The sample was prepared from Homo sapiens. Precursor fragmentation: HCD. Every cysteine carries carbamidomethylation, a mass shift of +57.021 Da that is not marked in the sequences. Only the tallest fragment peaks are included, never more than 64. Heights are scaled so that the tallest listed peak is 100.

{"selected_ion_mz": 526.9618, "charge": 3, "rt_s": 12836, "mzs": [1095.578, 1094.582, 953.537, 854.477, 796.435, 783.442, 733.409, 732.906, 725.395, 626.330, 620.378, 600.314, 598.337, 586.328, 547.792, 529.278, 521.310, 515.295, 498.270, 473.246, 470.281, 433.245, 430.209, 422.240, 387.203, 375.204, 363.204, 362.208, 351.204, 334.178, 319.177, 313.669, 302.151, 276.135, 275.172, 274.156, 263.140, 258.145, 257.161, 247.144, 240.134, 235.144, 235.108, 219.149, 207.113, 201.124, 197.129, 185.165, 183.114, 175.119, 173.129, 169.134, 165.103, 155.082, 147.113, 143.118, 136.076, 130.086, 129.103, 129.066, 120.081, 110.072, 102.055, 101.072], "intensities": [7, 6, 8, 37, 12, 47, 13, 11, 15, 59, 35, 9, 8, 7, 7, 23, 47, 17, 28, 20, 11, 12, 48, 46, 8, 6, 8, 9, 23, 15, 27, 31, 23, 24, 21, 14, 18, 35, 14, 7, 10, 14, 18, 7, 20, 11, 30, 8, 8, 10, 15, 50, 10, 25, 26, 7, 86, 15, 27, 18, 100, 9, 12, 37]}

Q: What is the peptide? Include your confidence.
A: PVPGFQVAYVVFQK 0.99

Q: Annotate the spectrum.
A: {"101.072": "immonium Q", "120.081": "immonium F", "129.103": "y(1)-H2O", "130.086": "y(1)-NH3", "136.076": "immonium Y", "147.113": "y(1)", "155.082": "internal-PG", "169.134": "a(2)", "197.129": "b(2)", "207.113": "internal-AY-CO", "219.149": "internal-VF-CO", "235.108": "internal-AY", "235.144": "internal-YV-CO", "247.144": "internal-VF", "257.161": "y(2)-H2O", "258.145": "y(2)-NH3", "263.140": "internal-YV", "275.172": "y(2)", "276.135": "internal-FQ", "302.151": "internal-PGF", "334.178": "internal-VAY", "351.204": "b(4)", "362.208": "internal-YVV", "375.204": "internal-FQV", "422.240": "y(3)", "430.209": "internal-PGFQ", "433.245": "internal-VAYV", "498.270": "b(5)", "521.310": "y(4)", "529.278": "internal-PGFQV", "598.337": "a(6)", "600.314": "internal-PGFQVA", "620.378": "y(5)", "626.330": "b(6)", "725.395": "b(7)", "732.906": "y(13)-NH3²⁺", "733.409": "y(13)-NH3²⁺ M+1", "783.442": "y(6)", "796.435": "b(8)", "854.477": "y(7)", "953.537": "y(8)"}

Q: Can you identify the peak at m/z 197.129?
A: What appears at m/z 197.129 is b(2), namely the first 2 residues (PV), charge 1+.

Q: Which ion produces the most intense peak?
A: m/z 120.081 represents immonium F, namely the immonium ion of phenylalanine.